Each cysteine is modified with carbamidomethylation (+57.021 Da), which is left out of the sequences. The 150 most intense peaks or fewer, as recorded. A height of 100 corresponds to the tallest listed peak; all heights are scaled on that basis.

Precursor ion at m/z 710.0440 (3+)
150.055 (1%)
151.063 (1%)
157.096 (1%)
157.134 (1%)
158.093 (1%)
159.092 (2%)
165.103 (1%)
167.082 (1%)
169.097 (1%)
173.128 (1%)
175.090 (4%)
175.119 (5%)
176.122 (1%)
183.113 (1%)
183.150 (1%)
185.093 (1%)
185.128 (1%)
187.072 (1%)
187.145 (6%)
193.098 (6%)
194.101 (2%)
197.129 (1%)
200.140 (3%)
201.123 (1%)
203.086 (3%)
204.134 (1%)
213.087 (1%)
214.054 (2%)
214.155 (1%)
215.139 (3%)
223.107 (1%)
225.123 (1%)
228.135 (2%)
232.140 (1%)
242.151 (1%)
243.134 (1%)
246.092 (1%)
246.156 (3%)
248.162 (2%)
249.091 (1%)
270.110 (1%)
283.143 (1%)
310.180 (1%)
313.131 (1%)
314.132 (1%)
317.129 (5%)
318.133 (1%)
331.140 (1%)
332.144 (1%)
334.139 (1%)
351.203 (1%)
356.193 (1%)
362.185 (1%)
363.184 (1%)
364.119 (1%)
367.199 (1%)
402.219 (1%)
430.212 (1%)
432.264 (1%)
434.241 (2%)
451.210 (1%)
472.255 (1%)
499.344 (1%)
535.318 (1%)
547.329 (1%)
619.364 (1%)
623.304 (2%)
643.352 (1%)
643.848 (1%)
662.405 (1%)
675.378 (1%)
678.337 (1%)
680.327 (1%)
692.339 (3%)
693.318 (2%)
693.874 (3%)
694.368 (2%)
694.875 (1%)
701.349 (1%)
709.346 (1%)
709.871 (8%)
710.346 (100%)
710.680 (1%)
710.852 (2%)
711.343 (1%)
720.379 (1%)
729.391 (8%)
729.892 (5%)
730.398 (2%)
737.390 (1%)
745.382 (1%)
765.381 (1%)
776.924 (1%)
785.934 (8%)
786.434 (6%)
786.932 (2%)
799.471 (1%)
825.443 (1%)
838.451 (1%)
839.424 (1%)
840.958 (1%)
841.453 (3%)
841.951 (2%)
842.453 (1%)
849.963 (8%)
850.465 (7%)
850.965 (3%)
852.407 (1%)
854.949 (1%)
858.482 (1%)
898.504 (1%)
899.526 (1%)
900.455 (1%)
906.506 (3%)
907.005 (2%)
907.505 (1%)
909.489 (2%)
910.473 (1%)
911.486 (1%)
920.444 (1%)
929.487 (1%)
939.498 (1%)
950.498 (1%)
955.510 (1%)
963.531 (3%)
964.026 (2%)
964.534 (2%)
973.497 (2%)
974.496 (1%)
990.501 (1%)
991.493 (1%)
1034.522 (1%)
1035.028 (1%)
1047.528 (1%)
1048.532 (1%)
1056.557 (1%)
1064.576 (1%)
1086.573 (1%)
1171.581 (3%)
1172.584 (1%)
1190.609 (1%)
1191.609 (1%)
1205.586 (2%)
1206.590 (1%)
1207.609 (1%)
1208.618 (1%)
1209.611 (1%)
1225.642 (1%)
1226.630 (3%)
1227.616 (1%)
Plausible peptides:
- AMNIQLATSEINTLRPEAR (confidence 0.99)
PTMs: none | Chemical formula: C89H154N28O30S | Monoisotopic mass: 2127.1106 Da | Explained intensity: 31% | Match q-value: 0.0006
Identified fragments:
- y1, 175.119
- y2, 246.156
- y4, 472.255
- y9++, 535.318
- y11++, 643.352
- y12++, 693.874
- y13++, 729.391
- y14++, 785.934
- y15++, 849.963
- y16++, 906.506
- y17++, 963.531
- b2, 203.086
- b3, 317.129
- b4, 430.212
- y1-NH3, 158.093
- y8-NH3, 939.498
- y13-H2O++, 720.379
- y14-H2O++, 776.924
- y15-H2O++, 840.958
- y15-NH3++, 841.453
- a2, 175.090
- a4, 402.219
- int TSE, 318.133
- int NIQ, 356.193
- y1 isotope, 176.122
- y11++ isotope, 643.848
- y13++ isotope, 729.892
- y13++ 2nd isotope, 730.398
- y14++ isotope, 786.434
- y14++ 2nd isotope, 786.932
- y15-NH3++ isotope, 841.951
- y15-NH3++ 2nd isotope, 842.453
- y15++ isotope, 850.465
- y15++ 2nd isotope, 850.965
- y16++ isotope, 907.005
- y16++ 2nd isotope, 907.505
- y17++ isotope, 964.026
- y17++ 2nd isotope, 964.534
Probably mixed in: TISAFYEQLYGK/2 at m/z 710.36, with y2 204.134, b2 215.139, y3 367.199, y6 737.390, y7 900.455, y10 1205.586

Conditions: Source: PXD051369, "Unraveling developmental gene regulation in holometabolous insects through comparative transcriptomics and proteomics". Taxonomy: Bombyx mori. Experimental condition: material: whole animal; time: pupa, day 3 post-pupation; stage: pupa. Enzyme: trypsin. For these measurements the instrument was Orbitrap Exploris 480 and fragmentation was done by HCD.